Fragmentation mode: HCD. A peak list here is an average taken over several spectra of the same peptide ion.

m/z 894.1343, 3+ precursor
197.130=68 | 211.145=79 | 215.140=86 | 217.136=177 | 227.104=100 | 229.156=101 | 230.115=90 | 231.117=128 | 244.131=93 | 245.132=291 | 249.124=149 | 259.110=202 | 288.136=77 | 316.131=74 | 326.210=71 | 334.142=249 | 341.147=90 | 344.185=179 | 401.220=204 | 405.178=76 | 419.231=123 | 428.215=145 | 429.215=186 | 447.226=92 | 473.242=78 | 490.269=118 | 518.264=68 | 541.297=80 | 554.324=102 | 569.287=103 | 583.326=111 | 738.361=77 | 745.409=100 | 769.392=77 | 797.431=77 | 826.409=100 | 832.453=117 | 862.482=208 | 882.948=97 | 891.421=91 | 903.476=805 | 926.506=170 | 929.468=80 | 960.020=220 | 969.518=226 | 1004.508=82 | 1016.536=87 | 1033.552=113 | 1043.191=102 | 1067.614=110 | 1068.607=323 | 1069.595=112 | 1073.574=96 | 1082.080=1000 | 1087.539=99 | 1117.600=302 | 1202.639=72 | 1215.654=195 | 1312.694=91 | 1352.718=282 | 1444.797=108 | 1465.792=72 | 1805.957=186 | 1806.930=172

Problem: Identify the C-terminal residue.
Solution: Arginine (R)

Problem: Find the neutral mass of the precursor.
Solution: From (m/z − 1.00728) × 3 we get 2679.381 Da.

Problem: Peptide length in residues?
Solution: It contains 23 residues.

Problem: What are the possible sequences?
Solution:
- EFGLAPFLPDQIHFVHSQELLSR (0.99)

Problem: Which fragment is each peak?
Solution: int LP (211.145) | int PF-CO (217.136) | int PF (245.132) | a2 (249.124) | b2-H2O (259.110) | b3-H2O (316.131) | b3 (334.142) | int PDQ (341.147) | a4 (419.231) | b4-H2O (429.215) | b4 (447.226) | int FLPD (473.242) | a5 (490.269) | b5 (518.264) | int PDQIHF (738.361) | y13 2+ (797.431) | y7 (832.453) | y15 2+ (903.476) | y16 2+ (960.020) | y8 (969.518) | y17 2+ (1033.552) | y18-NH3 2+ (1073.574) | y18 2+ (1082.080) | b10 (1087.539) | y19 2+ (1117.600) | y21 2+ (1202.639) | y10 (1215.654) | y11 (1352.718) | y15 (1805.957) | y15 isotope (1806.930)